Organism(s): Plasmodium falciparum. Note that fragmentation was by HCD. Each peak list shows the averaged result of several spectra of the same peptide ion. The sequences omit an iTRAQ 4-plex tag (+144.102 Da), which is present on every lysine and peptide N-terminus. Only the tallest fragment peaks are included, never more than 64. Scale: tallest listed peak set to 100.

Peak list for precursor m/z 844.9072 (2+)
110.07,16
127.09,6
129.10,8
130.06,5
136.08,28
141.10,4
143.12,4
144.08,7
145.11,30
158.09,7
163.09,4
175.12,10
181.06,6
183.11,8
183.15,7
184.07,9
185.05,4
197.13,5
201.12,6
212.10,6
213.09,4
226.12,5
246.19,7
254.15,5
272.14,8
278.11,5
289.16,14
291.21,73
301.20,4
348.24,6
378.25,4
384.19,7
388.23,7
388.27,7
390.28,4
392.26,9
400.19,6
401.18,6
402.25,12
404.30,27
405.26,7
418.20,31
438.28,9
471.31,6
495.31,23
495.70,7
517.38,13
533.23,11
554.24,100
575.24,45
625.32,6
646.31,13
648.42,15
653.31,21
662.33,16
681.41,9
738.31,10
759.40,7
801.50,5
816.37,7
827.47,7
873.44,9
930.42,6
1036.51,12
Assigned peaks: immonium Y 136.08 | intact tag 145.11 | y_1-NH3 158.09 | y_1 175.12 | y_2-NH3 272.14 | y_2 289.16 | y_3-H2O 400.19 | y_3-NH3 401.18 | y_3 418.20 | y_4 533.23 | b_3 554.24 | a_4 625.32 | y_5 646.31 | b_4 653.31 | y_6 759.40 | b_5 816.37 | y_7 873.44 | b_6 930.42 | y_8 1036.51
Candidates, best first:
1) YMDVYNLIDENR (firm)
Mods: only the fixed ones
Molecular formula: C71[13C]3H113N18[15N]O24S
Calculated monoisotopic mass: 1687.7998 Da
Stretches of unproven order: Y1-D3